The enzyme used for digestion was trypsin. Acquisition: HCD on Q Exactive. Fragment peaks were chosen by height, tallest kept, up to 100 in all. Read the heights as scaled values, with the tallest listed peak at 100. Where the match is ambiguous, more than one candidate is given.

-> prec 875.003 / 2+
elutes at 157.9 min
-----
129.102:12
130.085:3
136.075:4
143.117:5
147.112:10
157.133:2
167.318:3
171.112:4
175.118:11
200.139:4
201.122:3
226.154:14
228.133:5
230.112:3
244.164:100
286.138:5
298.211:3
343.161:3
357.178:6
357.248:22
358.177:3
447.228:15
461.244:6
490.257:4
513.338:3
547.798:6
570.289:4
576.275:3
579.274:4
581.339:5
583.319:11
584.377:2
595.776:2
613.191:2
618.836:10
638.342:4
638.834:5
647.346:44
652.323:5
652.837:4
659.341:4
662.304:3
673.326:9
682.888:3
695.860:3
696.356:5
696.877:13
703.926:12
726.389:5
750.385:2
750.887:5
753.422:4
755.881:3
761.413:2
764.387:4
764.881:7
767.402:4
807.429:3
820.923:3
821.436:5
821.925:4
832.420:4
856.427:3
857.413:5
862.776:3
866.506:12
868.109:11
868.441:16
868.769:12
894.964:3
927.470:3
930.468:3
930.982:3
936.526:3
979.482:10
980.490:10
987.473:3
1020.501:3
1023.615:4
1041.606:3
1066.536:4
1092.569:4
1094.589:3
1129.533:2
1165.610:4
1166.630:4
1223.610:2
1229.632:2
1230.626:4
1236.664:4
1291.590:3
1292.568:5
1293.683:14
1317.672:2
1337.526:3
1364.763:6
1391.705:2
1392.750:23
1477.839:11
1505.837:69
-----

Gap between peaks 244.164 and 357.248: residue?
A residue mass of 113.084, that of leucine or isoleucine (L/I), matches the observed gap of 113.084.

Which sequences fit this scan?
1) NLDQVRPISAAAGVLPK (99%)

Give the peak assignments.
y1-H2O = 129.102; y1-NH3 = 130.085; y1 = 147.112; a2 = 200.139; internal IS = 201.122; y2-H2O = 226.154; b2 = 228.133; internal SAA = 230.112; y2 = 244.164; b3 = 343.161; internal LDQ = 357.178; y3 = 357.248; y5 = 513.338; b10(2+) = 547.798; b5 = 570.289; b11(2+) = 583.319; y6 = 584.377; b12(2+) = 618.836; b13-H2O(2+) = 638.342; b13-NH3(2+) = 638.834; b13(2+) = 647.346; b14(2+) = 696.877; y14(2+) = 703.926; b6 = 726.389; b15(2+) = 753.422; b8 = 936.526; y11 = 1023.615; b10 = 1094.589; b12 = 1236.664; b13 = 1293.683; a14 = 1364.763; b14 = 1392.750; a15 = 1477.839; b15 = 1505.837

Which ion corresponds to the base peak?
m/z 244.164: y2, the last 2 residues (PK), charge 1+.

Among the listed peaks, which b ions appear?
b2, b3, b5, b6, b8, b10, b11, b12, b13, b14 and b15.

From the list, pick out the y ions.
y1, y2, y3, y5, y6, y11 and y14.

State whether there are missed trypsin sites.
Missed cleavages: none.